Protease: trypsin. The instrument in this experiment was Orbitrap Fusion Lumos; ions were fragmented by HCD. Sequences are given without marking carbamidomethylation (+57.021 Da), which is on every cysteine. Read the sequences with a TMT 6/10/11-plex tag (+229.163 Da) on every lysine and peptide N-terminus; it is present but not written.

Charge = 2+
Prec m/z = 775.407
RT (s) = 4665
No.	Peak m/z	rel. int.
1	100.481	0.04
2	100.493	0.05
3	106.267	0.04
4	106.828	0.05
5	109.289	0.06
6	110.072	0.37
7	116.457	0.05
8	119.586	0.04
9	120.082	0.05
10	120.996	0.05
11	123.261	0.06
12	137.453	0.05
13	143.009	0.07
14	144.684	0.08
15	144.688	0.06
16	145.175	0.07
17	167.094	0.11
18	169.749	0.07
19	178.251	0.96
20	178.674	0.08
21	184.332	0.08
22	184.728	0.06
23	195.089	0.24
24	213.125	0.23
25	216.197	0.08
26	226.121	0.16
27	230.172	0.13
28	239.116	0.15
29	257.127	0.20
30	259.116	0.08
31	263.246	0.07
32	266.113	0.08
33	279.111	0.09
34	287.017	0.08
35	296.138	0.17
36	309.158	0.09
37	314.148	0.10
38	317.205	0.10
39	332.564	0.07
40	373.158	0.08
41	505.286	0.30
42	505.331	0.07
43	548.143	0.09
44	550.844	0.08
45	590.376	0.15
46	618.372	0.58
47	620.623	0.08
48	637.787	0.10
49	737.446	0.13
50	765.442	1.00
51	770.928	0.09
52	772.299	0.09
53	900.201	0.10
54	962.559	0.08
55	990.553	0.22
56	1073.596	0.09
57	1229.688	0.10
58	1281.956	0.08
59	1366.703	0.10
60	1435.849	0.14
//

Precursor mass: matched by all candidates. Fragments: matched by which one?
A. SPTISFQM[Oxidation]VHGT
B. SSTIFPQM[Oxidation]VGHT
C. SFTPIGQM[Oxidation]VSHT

B
b and y ions that find a matching peak: 3 for A, 7 for B and 2 for C.

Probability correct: 99%
Fragment ions: imm H at 110.072, imm F at 120.082, cleaved tag at 230.172, y2-18 at 239.116, y2 at 257.127, y3-18 at 296.138, y3 at 314.148, b1 at 317.205, int(PQM[Oxidation]) at 373.158, b3 at 505.286, a4 at 590.376, b4 at 618.372, a5 at 737.446, b5 at 765.442, a7 at 962.559, b7 at 990.553, b8-64 at 1073.596, b10-64 at 1229.688